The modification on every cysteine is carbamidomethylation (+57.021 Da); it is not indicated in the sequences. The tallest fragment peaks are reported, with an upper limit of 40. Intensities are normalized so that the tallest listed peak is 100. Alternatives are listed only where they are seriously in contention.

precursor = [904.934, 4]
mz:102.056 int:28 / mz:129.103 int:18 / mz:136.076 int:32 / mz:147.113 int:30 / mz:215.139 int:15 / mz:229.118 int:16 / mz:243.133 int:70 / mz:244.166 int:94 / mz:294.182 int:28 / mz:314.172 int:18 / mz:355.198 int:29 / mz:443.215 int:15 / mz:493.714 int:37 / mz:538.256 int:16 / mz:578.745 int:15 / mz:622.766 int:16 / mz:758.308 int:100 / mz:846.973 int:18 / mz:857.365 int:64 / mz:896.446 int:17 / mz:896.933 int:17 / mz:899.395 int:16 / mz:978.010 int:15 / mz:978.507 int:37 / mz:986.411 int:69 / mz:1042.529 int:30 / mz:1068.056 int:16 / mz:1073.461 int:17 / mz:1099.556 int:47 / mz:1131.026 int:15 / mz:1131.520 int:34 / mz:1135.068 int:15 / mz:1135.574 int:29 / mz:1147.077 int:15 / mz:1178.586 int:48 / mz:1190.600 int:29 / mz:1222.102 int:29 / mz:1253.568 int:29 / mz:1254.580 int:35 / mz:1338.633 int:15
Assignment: DRNENEVESTSSANEDM[+15.9949]PVERILEAELAVEPK [0.90]
Mods: oxidation on M17
Formula: C148H242N42O61S
Matched intensity: 72%
Backbone bonds with an ion: 13 of 31
Residues the ladder does not order: D1-E6, D16-M17, P18-E30
Matched peaks: 102.056 (imm E), 129.103 (y1-H2O), 147.113 (y1), 215.139 (internal-LE-CO), 229.118 (internal-EV), 243.133 (internal-LE), 244.166 (y2), 314.172 (internal-LEA), 355.198 (y3-H2O), 443.215 (internal-LEAE), 493.714 (b8++), 578.745 (b10-H2O++), 622.766 (b11-NH3++), 758.308 (b6), 846.973 (y15++), 857.365 (b7), 978.010 (y17++), 986.411 (b8), 1042.529 (y18++), 1073.461 (b9), 1099.556 (y19++), 1135.068 (y20++), 1135.574 (y20++ M+1), 1178.586 (y21++), 1222.102 (y22++)

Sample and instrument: Organism of origin: Homo sapiens. Peptides were generated by digestion with trypsin. Acquired with HCD fragmentation.